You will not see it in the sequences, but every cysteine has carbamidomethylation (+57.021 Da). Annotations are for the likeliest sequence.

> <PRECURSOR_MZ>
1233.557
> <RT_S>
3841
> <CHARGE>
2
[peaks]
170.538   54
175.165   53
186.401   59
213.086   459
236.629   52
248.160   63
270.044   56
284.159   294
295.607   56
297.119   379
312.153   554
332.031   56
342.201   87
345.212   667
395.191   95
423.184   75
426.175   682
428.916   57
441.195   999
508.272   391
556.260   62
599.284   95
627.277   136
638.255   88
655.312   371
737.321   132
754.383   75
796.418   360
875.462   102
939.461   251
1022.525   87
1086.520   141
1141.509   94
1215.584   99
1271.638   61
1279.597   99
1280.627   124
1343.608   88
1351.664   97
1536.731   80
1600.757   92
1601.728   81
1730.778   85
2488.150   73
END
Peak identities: internal-PDVE (441.195), b3+ (426.175), y3+ (345.212), internal-PDV (312.153), y4+ (508.272), y5+ (655.312), y9+ (939.461), y10+ (1086.520), internal-PDVEW (627.277), b6+ (737.321), y9-CH4SO+ (875.462), y11-NH3++ (599.284), y14+ (1600.757), b5+ (638.255), y12+ (1343.608), y10-CH4SO+ (1022.525), y6+ (754.383), y2+ (248.160)
Possible identities: {"[Gln->pyro-Glu]-QWQPDVEWAEQFGGAVM[Oxidation]YPTK": 0.99}
Elemental formula: C114H156N26O34S
Calculated monoisotopic mass: 2465.0998 Da
Bonds covered: 12 of 20
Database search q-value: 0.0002
Observed mass: 2465.099 Da

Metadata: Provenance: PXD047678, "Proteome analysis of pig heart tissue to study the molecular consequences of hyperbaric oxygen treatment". Sample: Sus scrofa domesticus. Recorded for this sample: material: heart tissue (left ventricle); treatment: control (normobaric ventilation); extract: Triton X-100 insoluble pellet (myofilaments). For digestion, trypsin was used. Instrument = Q Exactive; fragmentation = HCD.